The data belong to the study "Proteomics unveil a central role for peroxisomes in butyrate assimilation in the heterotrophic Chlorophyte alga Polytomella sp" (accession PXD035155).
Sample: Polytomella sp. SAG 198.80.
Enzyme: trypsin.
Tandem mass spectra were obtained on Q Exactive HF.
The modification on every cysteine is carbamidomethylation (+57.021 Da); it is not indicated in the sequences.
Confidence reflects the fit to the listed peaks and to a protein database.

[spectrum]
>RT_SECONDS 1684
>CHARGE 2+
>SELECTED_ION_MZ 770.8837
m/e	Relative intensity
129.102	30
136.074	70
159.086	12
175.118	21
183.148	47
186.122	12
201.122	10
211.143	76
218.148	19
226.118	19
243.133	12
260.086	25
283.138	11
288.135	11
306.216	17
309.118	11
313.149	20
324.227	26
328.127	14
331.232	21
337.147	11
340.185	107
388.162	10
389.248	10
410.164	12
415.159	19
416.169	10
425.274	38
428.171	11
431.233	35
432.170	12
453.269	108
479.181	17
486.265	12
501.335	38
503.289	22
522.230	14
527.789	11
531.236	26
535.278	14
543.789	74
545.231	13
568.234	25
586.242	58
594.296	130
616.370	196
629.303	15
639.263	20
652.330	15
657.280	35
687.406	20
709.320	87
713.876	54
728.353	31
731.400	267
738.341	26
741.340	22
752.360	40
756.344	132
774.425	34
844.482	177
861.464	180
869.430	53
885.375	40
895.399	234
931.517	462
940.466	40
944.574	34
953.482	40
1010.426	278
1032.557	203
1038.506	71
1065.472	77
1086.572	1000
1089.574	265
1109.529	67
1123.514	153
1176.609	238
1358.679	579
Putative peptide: TIGTCFSDAGLALSK (90%)
Modifications: only the fixed ones; Elemental formula: C66H109N17O23S; Monoisotopic mass: 1539.7603 Da; Backbone bonds with an ion: 4 of 14; From protein: Uncharacterized protein (PPAR00522_LOCUS11476, A0A7S0UXZ8); Protein positions: 312-326; Neutral mass: 1539.753 Da; Order not fixed by the main ion series: T1-F6, D8-G10, A12-K15
Interpreted peaks: [(774.425, "y(8)"), (861.464, "y(9)"), (431.233, "y(9)^2"), (1010.426, "b(10)"), (1123.514, "b(11)"), (129.102, "y(1)-18")]